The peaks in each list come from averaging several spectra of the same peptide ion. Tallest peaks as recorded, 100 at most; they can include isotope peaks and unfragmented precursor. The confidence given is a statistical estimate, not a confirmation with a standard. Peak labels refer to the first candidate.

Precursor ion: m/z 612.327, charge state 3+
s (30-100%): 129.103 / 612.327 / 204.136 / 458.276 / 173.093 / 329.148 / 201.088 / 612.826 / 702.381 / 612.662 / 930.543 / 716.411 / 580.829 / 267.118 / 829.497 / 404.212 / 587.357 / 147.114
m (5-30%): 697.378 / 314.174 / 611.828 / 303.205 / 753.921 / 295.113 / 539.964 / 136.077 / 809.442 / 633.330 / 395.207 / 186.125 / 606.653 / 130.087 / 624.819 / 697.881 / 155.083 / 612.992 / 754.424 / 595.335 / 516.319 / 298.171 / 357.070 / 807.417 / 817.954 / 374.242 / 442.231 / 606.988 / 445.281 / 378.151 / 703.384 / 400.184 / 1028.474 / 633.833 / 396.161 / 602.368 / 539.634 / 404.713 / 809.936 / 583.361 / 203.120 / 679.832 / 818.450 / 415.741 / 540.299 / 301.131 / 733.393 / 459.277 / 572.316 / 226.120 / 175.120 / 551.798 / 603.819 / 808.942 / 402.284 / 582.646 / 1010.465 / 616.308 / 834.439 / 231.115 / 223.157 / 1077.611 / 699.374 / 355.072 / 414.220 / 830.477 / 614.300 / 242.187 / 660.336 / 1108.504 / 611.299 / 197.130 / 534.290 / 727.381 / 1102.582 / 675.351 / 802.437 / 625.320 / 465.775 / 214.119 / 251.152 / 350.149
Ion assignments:
147.11  y1
204.14  y2
303.21  y3
374.24  y4
445.28  y5
516.32  y6
587.36  y7
702.38  y8
830.48  y9
415.74  y9++
1102.58  y12
551.80  y12++
633.33  y13++
697.38  y14++
753.92  y15++
817.95  y16++
201.09  b2
329.15  b3
442.23  b4
733.39  b6
834.44  b7
624.82  b11++
660.34  b12++
129.10  y1-H2O
130.09  y1-NH3
186.13  y2-H2O
808.94  y16-H2O++
809.44  y16-NH3++
616.31  b11-NH3++
807.42  b16-H2O++
173.09  a2
606.65  precursor-NH3+++
612.33  precursor+++
214.12  int. AAA
242.19  int. LK
136.08  immonium Y
606.99  precursor-NH3+++ isotope
612.66  precursor+++ isotope
612.99  precursor+++ 2nd isotope
625.32  b11++ isotope
633.83  y13++ isotope
697.88  y14++ isotope
703.38  y8 isotope
754.42  y15++ isotope
809.94  y16-NH3++ isotope
818.45  y16++ isotope
First choice: AEQLKYTGNKDAAAAVGK
Chance of being right: 0.99
Lower-ranked matches: none
Modifications: none
Intensity explained: 56%

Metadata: Taxonomy: Escherichia coli. Ions fragmented via HCD.